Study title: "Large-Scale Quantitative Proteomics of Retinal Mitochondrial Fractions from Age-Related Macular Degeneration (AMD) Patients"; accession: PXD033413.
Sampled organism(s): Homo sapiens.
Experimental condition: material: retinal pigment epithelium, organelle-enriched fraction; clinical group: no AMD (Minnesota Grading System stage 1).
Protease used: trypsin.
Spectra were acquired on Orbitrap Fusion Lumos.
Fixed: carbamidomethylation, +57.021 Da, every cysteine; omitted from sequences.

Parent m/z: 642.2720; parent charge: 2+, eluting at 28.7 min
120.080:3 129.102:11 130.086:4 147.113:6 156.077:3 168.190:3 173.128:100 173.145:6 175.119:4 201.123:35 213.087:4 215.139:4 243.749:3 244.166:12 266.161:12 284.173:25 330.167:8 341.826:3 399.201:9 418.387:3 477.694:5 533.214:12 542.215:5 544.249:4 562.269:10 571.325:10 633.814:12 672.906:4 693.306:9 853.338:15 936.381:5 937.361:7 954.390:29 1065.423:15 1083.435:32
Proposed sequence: SLETCMYDHK
Match confidence: 0.99
Other candidates: none found
Precursor error: -2.1 ppm
Bond coverage: 8 of 9
Neutral mass: 1282.529 Da
Residues the ladder does not order: S1-L2
Labelled peaks: y1 147.113, y2 284.173, y3 399.201, y4 562.269, y5 693.306, y6 853.338, y7 954.390, y7^2 477.694, y8 1083.435, y8^2 542.215, b2 201.123, b3 330.167, y1-H2O 129.102, y1-NH3 130.086, y2-H2O 266.161, y4-H2O 544.249, y7-H2O 936.381, y7-NH3 937.361, y8-H2O 1065.423, y8-H2O^2 533.214, a2 173.128